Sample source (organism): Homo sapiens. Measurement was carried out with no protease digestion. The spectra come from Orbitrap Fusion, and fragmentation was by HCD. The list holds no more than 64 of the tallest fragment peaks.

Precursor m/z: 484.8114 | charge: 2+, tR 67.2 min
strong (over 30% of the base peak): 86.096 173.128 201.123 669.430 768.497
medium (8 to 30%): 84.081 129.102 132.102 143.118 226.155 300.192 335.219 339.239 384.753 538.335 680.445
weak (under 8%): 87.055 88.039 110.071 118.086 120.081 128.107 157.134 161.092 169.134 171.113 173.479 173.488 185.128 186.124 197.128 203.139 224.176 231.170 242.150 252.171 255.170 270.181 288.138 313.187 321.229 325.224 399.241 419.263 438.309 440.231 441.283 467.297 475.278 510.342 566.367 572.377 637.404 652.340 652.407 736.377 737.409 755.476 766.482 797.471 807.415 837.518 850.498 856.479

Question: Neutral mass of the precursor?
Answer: 967.608 Da, from (m/z − 1.00728) × 2.

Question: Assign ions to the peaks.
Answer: [(132.10, "y1"), (203.14, "y2"), (572.38, "y5"), (669.43, "y6"), (335.22, "y6²⁺"), (768.50, "y7"), (384.75, "y7²⁺"), (201.12, "b2"), (300.19, "b3"), (766.48, "b7"), (837.52, "b8"), (419.26, "b8²⁺"), (185.13, "y2-H2O"), (313.19, "y3-H2O"), (652.41, "y6-NH3"), (173.13, "a2"), (169.13, "int(VP-CO)"), (197.13, "int(VP)"), (226.16, "int(PK)"), (242.15, "int(LQ)"), (325.22, "int(VPK)"), (339.24, "int(PKL)"), (438.31, "int(IVPK)"), (441.28, "int(KLQA)"), (467.30, "int(PKLQ)"), (538.34, "int(PKLQA)"), (84.08, "Imm-K-NH3"), (86.10, "Imm-L/I")]

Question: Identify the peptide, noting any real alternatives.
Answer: {"SIVPKLQAI": "99%"}

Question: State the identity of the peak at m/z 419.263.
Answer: The peak at m/z 419.263 comes from b8²⁺, that is, the first 8 residues (SIVPKLQA), charge 2+.

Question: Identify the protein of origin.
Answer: Lysine-specific demethylase 2A (KDM2A, Q9Y2K7), residues 814 to 822.